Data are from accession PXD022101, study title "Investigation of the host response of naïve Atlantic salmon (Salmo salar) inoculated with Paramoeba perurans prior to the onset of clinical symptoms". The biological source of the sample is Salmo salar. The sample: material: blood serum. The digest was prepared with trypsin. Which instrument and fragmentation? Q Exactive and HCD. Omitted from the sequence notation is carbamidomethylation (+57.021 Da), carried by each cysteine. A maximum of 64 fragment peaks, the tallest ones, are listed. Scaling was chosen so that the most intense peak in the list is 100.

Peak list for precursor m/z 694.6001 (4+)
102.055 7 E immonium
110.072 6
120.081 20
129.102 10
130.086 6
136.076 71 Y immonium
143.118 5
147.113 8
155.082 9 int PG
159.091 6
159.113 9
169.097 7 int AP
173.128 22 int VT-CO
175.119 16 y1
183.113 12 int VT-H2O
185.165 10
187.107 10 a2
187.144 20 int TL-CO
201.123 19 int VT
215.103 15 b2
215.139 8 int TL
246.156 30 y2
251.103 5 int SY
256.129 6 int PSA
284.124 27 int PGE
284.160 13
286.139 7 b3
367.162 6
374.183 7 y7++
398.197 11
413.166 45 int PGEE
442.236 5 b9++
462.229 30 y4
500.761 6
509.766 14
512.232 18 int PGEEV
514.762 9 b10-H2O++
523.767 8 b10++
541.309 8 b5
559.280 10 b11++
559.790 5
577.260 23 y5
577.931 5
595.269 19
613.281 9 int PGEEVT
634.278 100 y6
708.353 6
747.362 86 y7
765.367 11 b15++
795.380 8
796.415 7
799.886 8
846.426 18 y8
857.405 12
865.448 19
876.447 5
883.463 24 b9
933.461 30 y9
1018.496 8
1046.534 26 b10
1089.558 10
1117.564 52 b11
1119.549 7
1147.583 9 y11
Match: VDAVRPSASYAPGEEVTLSVIGDSEAR
Conf.: almost certain, 99%
PTMs: none; Theoretical neutral mass: 2774.3723 Da; Bond coverage: 16 of 26; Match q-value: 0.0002; Protein: Complement C3 isoform X1 (LOC106564830, A0A1S3L7F1); Position in protein: 559-585; Taxon: Salmo salar; Observed mass: 2774.371 Da; Order not fixed by the main ion series: V1-D2, V4-R5, P6-S9, P12-E15, T17-L18, S24-E25